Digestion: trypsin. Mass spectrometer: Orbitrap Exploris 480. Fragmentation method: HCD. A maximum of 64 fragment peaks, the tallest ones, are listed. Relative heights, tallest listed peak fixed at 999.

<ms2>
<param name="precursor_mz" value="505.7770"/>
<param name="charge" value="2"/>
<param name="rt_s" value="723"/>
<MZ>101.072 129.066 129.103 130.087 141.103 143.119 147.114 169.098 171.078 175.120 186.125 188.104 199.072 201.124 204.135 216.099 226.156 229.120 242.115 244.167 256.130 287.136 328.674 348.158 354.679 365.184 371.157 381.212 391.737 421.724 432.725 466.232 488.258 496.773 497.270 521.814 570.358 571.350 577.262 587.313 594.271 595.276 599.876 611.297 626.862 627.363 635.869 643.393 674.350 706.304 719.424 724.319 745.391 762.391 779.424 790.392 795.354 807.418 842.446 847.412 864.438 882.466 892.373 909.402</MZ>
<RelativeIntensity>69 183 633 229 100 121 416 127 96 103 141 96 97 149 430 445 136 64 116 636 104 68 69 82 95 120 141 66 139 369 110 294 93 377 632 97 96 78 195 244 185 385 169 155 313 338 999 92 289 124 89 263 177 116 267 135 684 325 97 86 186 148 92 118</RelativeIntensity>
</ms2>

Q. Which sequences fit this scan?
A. QYRYPVGK (very strong)

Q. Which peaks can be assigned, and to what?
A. 101.07 [a_1], 129.10 [y_1-H2O], 130.09 [y_1-NH3], 147.11 [y_1], 186.13 [y_2-H2O], 204.14 [y_2], 354.68 [b_5²⁺], 432.73 [b_7²⁺], 496.77 [precursor-H2O²⁺], 594.27 [b_4-NH3], 611.30 [b_4], 719.42 [y_6], 779.42 [a_6], 790.39 [b_6-NH3], 807.42 [b_6], 847.41 [b_7-NH3], 864.44 [b_7]
Probable second peptide in the scan: GLPASPGAASGK, charge 2, m/z 506.78; its peaks: 587.31 [y_7], 674.35 [y_8], 745.39 [y_9], 842.45 [y_10]